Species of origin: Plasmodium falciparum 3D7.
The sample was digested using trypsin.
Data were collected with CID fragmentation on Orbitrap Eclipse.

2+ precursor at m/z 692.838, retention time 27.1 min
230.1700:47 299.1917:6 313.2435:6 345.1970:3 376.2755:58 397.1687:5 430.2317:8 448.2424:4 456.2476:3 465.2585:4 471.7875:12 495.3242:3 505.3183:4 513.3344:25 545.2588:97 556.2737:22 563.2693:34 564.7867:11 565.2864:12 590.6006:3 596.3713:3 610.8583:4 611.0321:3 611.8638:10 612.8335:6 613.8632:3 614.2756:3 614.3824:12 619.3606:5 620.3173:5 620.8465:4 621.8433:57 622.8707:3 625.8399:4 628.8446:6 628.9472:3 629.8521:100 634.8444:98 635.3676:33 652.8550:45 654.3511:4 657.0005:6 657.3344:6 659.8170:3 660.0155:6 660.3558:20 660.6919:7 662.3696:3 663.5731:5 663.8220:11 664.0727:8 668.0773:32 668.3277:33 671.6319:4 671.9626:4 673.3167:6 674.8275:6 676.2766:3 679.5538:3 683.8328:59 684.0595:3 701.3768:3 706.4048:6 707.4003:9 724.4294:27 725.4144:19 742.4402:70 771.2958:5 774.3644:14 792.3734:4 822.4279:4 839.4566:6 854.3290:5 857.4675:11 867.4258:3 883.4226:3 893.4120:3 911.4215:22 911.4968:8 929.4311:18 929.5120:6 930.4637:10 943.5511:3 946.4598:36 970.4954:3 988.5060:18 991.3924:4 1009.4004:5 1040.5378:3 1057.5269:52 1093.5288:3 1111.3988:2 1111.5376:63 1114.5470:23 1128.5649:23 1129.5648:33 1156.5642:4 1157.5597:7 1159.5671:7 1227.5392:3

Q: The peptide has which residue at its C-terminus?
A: It is lysine (K).

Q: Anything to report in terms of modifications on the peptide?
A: Reportable modification: yes; a TMT 6/10/11-plex tag on the N-terminus, phosphorylation on S1 and a TMT 6/10/11-plex tag on K7.

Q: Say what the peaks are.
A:
b3-H3PO4	545.26
y4	742.44
precursor-H2O²⁺	683.83
y1	376.28
cleaved tag	230.17
y4-H2O	724.43
y2	513.33
b6-H3PO4	911.42
y4-NH3	725.41
y6	988.51
b5-H3PO4	774.36
y3	614.38
y5	857.47
b2-H3PO4	430.23
b4-H3PO4	673.32
y5-H2O	839.46
b6	1009.40
b4	771.30
b1	397.17
b5-H2O	854.33
b6-H2O	991.39
y3-H2O	596.37
y2-H2O	495.32
y6-H2O	970.50

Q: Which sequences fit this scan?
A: (tmt)-S(ph)MDQTHK(tmt) - 99%

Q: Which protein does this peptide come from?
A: Putative autophagy-related protein 11 (ATG11, Q8I659), residues 955 to 961.

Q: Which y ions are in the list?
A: y1, y2, y3, y4, y5 and y6.

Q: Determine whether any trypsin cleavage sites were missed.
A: None.

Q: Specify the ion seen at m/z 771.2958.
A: For m/z 771.2958, the assignment is b4: the first 4 residues (SMDQ), charge 1+.